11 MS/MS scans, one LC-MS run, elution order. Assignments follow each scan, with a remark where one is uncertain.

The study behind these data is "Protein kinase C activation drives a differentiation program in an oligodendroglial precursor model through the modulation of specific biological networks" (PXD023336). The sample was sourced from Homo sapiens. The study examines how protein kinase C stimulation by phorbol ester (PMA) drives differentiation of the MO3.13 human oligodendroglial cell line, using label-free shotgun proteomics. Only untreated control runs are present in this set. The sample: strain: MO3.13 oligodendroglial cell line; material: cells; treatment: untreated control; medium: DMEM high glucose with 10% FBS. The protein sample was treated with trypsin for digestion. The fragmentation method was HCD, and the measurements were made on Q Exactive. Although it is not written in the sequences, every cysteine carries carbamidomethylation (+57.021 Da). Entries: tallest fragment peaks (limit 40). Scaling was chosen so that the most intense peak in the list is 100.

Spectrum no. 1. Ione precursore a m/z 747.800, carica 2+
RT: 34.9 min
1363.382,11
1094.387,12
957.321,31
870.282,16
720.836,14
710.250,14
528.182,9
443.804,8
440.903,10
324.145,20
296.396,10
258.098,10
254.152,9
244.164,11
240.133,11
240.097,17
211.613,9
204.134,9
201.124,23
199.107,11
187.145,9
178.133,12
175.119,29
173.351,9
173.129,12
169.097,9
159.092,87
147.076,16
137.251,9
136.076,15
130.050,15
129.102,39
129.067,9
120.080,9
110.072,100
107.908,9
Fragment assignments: 147.076 y1 +Q, 710.250 y6, 870.282 y7 +C, 957.321 y8 +S, 1094.387 y9 +H, 129.067 y1-H2O, 130.050 y1-NH3, 187.145 a2, 324.145 int(WH), 110.072 imm(H), 159.092 imm(W)
Shortlist:
- LTWHSCPEDEAQ + a sodium ion in place of a proton (+21.982 Da) (site open) (toss-up, 40%)

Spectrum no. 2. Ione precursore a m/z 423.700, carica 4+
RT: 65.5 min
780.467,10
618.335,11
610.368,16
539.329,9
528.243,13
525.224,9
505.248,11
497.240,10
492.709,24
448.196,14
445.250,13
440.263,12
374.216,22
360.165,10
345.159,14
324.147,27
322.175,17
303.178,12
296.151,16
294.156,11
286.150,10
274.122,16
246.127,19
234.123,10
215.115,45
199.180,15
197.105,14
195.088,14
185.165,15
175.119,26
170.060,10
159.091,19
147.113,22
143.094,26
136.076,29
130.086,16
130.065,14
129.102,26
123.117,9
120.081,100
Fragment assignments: -
Shortlist: no peptide assigned

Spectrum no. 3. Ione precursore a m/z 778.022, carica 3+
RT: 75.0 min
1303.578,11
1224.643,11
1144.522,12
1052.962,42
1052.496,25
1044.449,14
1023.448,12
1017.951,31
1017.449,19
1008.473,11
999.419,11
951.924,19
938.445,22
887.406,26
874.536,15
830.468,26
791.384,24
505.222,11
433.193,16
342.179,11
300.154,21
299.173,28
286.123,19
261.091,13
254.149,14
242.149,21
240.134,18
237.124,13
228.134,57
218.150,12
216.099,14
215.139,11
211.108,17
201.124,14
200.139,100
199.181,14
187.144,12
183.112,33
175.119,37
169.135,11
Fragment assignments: 175.119 y1 +R, 791.384 y6, 938.445 y7 +F, 1052.496 y8 +N, 1303.578 y10 +NH, 951.924 y15²⁺, 1017.449 y16²⁺ +M, 1052.962 y17²⁺ +A, 228.134 b2 +NL, 299.173 b3 +A, 1044.449 y17-NH3²⁺, 211.108 b2-NH3, 200.139 a2, 216.099 int(SQ), 1017.951 y16²⁺+i
Shortlist:
- NLAMEATYINHNFSQQCLR with a sodium ion in place of a proton (+21.982 Da); the site is not settled (toss-up, 40%)

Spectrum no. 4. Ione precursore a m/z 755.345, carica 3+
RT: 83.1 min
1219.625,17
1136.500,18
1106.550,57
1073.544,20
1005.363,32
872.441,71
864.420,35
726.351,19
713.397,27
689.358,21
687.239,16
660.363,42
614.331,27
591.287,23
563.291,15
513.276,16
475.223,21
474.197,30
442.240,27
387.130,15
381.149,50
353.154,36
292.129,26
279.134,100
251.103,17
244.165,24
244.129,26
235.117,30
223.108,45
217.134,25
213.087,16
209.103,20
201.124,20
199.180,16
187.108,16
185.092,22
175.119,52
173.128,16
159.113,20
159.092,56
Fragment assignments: 442.240 y4, 513.276 y5 +A, 614.331 y6 +T, 713.397 y7 +V, 1073.544 y10 +SSW, 387.130 b3 +CPE, 687.239 b6 +QDG, 159.092 imm(W)
Shortlist:
- CPEQDGFGN[Deamidated]IASSWVTAHASK with an M+1 precursor (toss-up, 50%)
- CPEQDGFGNIASSWVTAHASK with an M+2 precursor (long shot, 35%)

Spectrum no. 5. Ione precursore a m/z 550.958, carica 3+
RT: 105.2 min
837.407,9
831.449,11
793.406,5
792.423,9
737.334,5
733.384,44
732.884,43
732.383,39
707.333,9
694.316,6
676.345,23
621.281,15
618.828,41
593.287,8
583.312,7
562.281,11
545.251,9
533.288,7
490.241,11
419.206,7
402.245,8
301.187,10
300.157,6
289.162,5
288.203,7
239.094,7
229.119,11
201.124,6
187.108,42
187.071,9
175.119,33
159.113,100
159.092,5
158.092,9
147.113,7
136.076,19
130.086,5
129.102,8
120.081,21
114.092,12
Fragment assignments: -
Shortlist: none found

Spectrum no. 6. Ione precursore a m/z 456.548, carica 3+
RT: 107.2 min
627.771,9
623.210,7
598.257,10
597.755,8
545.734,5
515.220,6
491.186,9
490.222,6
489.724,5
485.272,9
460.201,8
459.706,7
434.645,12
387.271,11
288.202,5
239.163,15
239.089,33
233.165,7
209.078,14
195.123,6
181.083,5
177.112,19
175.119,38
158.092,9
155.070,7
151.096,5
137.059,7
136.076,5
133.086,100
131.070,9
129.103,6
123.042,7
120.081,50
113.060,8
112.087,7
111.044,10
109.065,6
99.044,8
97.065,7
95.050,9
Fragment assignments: 175.119 y1 +R, 288.202 y2 +L, 387.271 y3 +V, 489.724 y8²⁺, 627.771 y10²⁺ +FE, 158.092 y1-NH3, 545.734 y9-NH3²⁺, 233.165 a2, 112.087 imm(R-NH3), 120.081 imm(F), 136.076 imm(Y), 490.222 y8²⁺+i
Shortlist:
- LFEFAGYDVLR plus a calcium ion in place of two protons (+37.947 Da), site not determined (very likely, 90%)

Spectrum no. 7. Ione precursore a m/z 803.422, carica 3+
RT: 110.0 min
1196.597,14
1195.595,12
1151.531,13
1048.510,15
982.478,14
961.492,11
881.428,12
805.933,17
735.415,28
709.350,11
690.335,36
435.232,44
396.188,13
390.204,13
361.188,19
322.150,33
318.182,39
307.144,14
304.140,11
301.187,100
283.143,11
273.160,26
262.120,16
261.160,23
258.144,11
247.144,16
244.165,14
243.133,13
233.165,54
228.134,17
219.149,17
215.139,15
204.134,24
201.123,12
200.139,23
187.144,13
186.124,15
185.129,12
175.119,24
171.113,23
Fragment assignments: 204.134 y2 +GK, 301.187 y3 +P, 735.415 y7, 171.113 b2 +AV, 318.182 b3 +F, 982.478 b9, 1195.595 b11 +VN, 186.124 y2-H2O, 304.140 int(PSH-H2O), 322.150 int(PSH), 435.232 int(LPSH), 1196.597 b11+i
Shortlist:
- AVFIELADTVNYTTLPSHIPGK and a sodium ion in place of a proton (+21.982 Da), position not fixed by the fragments (toss-up, 40%)

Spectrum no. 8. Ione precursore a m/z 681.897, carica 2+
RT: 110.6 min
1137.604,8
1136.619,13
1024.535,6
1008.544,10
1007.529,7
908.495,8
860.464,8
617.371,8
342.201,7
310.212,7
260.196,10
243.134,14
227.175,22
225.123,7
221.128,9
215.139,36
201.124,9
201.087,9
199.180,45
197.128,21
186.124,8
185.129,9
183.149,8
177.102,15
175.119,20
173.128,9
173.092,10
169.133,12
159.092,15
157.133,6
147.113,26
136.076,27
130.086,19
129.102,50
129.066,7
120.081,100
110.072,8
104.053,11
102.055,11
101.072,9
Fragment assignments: 147.113 y1 +K, 260.196 y2 +I, 1136.619 y10, 227.175 b2 +II, 129.102 y1-H2O, 130.086 y1-NH3, 199.180 a2, 342.201 int(ILD)
Shortlist:
- IILDLISESPIK and a sodium ion in place of a proton (+21.982 Da), position not fixed by the fragments (toss-up, 40%)

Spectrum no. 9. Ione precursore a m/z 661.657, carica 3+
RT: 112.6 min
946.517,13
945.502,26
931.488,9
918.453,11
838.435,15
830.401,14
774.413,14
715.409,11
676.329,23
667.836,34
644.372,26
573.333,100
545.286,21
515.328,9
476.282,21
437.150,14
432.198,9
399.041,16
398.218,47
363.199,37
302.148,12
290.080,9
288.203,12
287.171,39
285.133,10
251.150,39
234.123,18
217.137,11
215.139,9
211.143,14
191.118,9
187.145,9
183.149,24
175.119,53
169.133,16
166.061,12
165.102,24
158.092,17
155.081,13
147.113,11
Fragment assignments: 175.119 y1 +R, 288.203 y2 +L, 515.328 y4 +NL, 644.372 y5 +E, 715.409 y6 +A, 667.836 y12²⁺, 838.435 y15²⁺ +EVI, 918.453 y16²⁺ +C, 437.150 b3 +FCE, 158.092 y1-NH3
Shortlist:
- FCEVIPGLNDTAENLLR + a sodium ion in place of a proton (+21.982 Da) (site open) (very likely, 90%)

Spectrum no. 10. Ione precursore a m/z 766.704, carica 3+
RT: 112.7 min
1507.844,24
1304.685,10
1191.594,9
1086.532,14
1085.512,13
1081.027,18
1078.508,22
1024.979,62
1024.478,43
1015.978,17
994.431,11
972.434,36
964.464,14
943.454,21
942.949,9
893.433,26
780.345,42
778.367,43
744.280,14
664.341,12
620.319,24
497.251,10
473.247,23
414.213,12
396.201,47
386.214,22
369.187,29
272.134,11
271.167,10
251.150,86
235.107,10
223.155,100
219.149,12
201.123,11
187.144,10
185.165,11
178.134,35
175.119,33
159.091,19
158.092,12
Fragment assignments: 175.119 y1 +R, 386.214 y3 +PN, 473.247 y4 +S, 620.319 y5 +F, 780.345 y6 +C, 893.433 y7 +L, 964.464 y8 +A, 1078.508 y9 +N, 1191.594 y10 +I, 1304.685 y11 +I, 778.367 y14²⁺ +GGD[Cation:Na], 942.949 y17²⁺ +TLD, 1024.478 y18²⁺ +Y, 1081.027 y19²⁺ +L, 251.150 b2 +HL, 414.213 b3 +Y, 994.431 b9, 158.092 y1-NH3, 272.134 y2-NH3, 369.187 y3-NH3, 396.201 b3-H2O, 497.251 b4-H2O, 223.155 a2, 235.107 int(FS), 1024.979 y18²⁺+i
Shortlist:
- HLYTLDGGDIINALCFSPNR, carrying a sodium ion in place of a proton (+21.982 Da) at an undetermined site (very likely, 90%)

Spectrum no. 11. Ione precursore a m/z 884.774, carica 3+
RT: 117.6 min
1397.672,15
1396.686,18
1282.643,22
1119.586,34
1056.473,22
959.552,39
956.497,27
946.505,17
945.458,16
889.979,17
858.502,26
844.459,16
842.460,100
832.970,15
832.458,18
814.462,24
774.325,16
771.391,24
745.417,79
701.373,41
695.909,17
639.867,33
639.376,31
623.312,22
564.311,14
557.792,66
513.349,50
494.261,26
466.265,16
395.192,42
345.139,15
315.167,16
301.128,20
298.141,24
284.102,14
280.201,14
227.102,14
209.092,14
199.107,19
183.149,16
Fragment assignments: 745.417 y6, 858.502 y7 +L, 959.552 y8 +T, 1119.586 y9 +C, 1282.643 y10 +Y, 1397.672 y11 +N[Deamidated], 771.391 b7, 315.167 int(KDA), 345.139 int(SQE)
Shortlist:
- VDKDAELVAQWN[Deamidated]YCTLSQEILR (toss-up, 40%)
- VDKDAELVAQWNYCTLSQEILR with an M+1 precursor (long shot, 30%)
- VDKDAELVAQ[Deamidated]WNYCTLSQEILR (long shot, 15%)